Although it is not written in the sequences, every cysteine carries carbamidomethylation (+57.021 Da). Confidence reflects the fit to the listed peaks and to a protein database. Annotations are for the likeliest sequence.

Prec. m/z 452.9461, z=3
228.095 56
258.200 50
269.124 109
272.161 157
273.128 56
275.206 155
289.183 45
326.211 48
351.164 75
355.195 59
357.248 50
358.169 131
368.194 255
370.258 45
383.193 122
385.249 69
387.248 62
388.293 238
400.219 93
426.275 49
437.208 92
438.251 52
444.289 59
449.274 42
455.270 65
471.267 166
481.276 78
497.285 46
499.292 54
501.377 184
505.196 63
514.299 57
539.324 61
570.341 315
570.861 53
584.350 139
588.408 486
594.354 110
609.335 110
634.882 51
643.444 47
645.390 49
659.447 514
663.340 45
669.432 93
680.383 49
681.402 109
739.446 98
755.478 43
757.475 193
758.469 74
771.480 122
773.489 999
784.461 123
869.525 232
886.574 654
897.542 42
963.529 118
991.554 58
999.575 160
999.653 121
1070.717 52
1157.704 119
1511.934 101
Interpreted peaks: 275.206 = y(2), 388.293 = y(3), 501.377 = y(4), 588.408 = y(5), 659.447 = y(6), 773.489 = y(7), 387.248 = y(7)²⁺, 886.574 = y(8), 999.653 = y(9), 358.169 = b(4), 755.478 = y(7)-H2O, 570.861 = y(11)-NH3²⁺, 634.882 = y(12)-NH3²⁺, 269.124 = b(3)-H2O, 272.161 = int(SAL), 400.219 = int(QSAL)
Leading candidate: AQSALLNASILKK - very high
Chemical formula: C60H109N17O18
Monoisotopic mass: 1355.8136 Da
Intensity explained: 48%

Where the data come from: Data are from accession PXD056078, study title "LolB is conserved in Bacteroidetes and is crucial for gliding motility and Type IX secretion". The biological source of the sample is Flavobacterium johnsoniae. Membranes pelleted by ultracentrifugation, inner membrane solubilized with N-lauroylsarcosine; FASP trypsin digestion; nanoElute2 60 min gradient, C18 25 cm column; timsTOF Pro PASEF; PEAKS label-free quantification. Proteolysis: trypsin. Mass spectrometer: timsTOF Pro.